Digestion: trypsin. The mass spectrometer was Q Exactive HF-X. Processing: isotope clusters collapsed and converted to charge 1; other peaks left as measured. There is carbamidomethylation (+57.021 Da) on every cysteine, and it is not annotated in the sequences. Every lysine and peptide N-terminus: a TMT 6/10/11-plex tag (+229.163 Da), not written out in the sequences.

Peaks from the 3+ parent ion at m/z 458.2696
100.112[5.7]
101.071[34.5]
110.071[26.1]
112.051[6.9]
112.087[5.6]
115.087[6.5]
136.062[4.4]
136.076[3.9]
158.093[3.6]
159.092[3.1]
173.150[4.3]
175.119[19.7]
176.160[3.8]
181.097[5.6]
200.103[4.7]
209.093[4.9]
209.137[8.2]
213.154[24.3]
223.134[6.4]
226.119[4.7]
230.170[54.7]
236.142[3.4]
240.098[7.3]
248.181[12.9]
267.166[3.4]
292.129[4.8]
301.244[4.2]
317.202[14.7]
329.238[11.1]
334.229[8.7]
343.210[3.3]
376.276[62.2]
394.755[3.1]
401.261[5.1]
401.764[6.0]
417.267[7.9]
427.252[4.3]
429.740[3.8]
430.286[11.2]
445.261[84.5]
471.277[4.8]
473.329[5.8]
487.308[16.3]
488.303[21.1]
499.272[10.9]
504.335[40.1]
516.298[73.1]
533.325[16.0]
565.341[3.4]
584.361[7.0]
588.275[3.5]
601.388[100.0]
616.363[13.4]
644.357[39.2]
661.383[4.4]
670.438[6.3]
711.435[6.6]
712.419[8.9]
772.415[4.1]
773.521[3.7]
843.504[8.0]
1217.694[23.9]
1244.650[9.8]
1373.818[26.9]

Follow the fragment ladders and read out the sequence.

The precursor at m/z 458.2696 with charge 3+ has a neutral mass of 1371.787 Da.

y-ion ladder, read starting at the C-terminus, from H2O plus a proton (19.018):
y1 376.276: +357.258 = K(+229.16)
y2 504.335: +128.059 = Q
y3 601.388: +97.053 = P
Last y ion to MH+: 771.41 = residues left unassigned

Take a proton (1.007) as the start and read the b series from the N-terminus:
b1 317.202: +316.195 = S with the terminal +229.16
b2 445.261: +128.059 = Q
b3 516.298: +71.037 = A
b4 644.357: +128.059 = Q
b5 772.415: +128.058 = Q
What is left from the last b ion to MH+ less water: 582.37 = residues left unassigned

Peptide matched to the spectrum: SQAQQPQK, computed mass 1371.788 Da.

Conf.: high, 99%
Matched peaks: 101.071 (imm Q), 200.103 (int(QA)), 226.119 (int(QP)), 230.170 (cleaved tag), 317.202 (b1), 376.276 (y1), 417.267 (a2), 427.252 (b2-H2O), 445.261 (b2), 487.308 (y2-NH3), 488.303 (a3), 499.272 (b3-NH3), 504.335 (y2), 516.298 (b3), 584.361 (y3-NH3), 601.388 (y3), 616.363 (a4), 644.357 (b4), 711.435 (y4-H2O), 712.419 (y4-NH3), 772.415 (b5)